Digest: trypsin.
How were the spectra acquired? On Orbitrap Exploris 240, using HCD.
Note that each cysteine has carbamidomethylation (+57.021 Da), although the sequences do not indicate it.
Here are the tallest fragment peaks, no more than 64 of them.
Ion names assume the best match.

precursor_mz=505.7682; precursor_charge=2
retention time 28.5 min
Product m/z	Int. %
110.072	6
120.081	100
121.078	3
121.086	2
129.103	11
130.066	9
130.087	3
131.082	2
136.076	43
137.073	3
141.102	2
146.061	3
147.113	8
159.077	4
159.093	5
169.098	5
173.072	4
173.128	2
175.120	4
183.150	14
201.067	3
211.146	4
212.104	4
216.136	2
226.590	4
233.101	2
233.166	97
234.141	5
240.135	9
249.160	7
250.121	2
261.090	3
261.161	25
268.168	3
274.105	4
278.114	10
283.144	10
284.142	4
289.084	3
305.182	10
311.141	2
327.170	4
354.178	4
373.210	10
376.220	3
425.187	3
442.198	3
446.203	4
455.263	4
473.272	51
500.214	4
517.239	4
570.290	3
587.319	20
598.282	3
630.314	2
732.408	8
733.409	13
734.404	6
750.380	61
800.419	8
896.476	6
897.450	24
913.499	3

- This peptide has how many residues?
  Residue count: 9.

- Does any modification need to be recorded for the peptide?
  Nope.

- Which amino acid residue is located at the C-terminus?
  K, that is, lysine.

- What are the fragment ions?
  y1 +K 147.113 | y3 +AS 305.182 | y4 +A 376.220 | y5 +P 473.272 | y6 +N 587.319 | y7 +Y 750.380 | y8 +F 897.450 | b2 +LF 261.161 | y1-H2O 129.103 | y1-NH3 130.087 | y2-H2O 216.136 | y5-H2O 455.263 | y6-NH3 570.290 | a2 233.166 | internal AS-CO 131.082 | internal PA-CO 141.102 | internal AS 159.077 | internal PA 169.098 | internal NP 212.104 | internal PAA 240.135 | internal YN-CO 250.121 | internal YN 278.114 | internal FY-CO 283.144 | internal FY 311.141 | internal PAAS 327.170 | internal NPAA 354.178 | internal FYN 425.187 | internal YNPA 446.203 | F immonium 120.081 | Y immonium 136.076 | F immonium 13C 121.086

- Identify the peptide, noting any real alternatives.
  LFYNPAASK (99%)

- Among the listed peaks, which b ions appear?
  b2.